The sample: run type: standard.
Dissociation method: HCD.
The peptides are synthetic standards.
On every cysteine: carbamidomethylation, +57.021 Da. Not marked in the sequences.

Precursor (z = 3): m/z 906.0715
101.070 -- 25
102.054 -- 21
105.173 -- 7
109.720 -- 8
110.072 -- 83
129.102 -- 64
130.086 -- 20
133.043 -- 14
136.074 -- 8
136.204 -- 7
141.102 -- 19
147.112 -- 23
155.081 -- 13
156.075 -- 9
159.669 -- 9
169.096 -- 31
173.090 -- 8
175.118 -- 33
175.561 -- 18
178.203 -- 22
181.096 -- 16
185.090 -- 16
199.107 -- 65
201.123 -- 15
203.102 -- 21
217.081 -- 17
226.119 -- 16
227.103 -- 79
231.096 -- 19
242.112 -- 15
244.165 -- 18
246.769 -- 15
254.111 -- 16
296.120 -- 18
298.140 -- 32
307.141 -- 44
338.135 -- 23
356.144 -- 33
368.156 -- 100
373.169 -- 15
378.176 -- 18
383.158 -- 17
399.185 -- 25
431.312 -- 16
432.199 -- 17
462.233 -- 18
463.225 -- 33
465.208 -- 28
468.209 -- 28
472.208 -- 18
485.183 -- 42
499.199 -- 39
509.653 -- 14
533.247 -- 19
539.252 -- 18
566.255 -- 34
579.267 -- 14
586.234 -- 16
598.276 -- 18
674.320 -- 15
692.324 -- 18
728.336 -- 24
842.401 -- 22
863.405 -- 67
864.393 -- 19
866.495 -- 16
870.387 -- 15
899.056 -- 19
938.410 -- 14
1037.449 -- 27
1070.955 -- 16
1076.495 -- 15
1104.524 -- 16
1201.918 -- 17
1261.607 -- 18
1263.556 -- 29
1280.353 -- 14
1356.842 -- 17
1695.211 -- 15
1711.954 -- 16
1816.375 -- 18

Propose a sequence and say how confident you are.
1. TEHMKTPEEELQPESSPAETSACK (confidence 99%)

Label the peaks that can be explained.
Q immonium (101.070); E immonium (102.054); H immonium (110.072); y1-18 (129.102); y1-17 (130.086); C(cam) immonium (133.043); y1 (147.112); a2 (203.102); b2 (231.096); internal-PAE (298.140); y2 (307.141); internal-PEE-18 (338.135); internal-PEE (356.144); b3 (368.156); y3 (378.176); internal-PAET (399.185); y8^2 (432.199); y4 (465.208); internal-PEEE (485.183); b4 (499.199); y5 (566.255); b6 (728.336); y8 (863.405); y10 (1037.449); y12 (1263.556)

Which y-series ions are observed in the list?
y1, y2, y3, y4, y5, y8, y10 and y12.

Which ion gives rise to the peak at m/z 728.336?
The ion at m/z 728.336 is b6, corresponding to the first 6 residues (TEHMKT), charge 1+.

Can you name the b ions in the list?
b2, b3, b4 and b6.

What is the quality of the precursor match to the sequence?
The m/z should be 906.0741 in theory, so the error is -2.8 ppm.